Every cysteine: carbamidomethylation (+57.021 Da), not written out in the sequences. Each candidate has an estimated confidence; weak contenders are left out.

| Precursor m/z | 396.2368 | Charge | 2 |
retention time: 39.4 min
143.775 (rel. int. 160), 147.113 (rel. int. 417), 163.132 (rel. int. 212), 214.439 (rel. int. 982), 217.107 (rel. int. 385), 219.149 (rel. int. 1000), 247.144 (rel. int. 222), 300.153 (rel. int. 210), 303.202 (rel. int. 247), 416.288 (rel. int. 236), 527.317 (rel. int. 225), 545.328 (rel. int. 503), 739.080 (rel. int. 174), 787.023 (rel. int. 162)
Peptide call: FVEIGVK (near certain, 99%)
PTMs: none
Chemical formula: C38H62N8O10
Calculated monoisotopic mass: 790.4589 Da
Share of listed intensity explained: 60%
Measured neutral mass: 790.459 Da
Stretches of unproven order: F1-V2, G5-V6
Peak annotations: y1 +K 147.113, y3 +GV 303.202, y4 +I 416.288, y5 +E 545.328, b2 +FV 247.144, y5-H2O 527.317, a2 219.149, internal EIG 300.153

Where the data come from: Sample from Mycobacterium tuberculosis. Proteogenomic and multi-omics characterisation of Mycobacterium tuberculosis strain RUS_B0, a representative of the Beijing B0/W148 cluster, compared with reference strain H37Rv. Label-free proteomics of cultured cells was combined with genome and RNA-seq data to find expression differences, correct gene start sites and identify new genes; the H37Rv proteome came from a separate dataset. Sample details: material: cells; medium: Middlebrook 7H9 with OADC; extract: whole-cell lysate, in-gel trypsin digest. Enzyme used for proteolysis: trypsin. Instrument used: Q Exactive.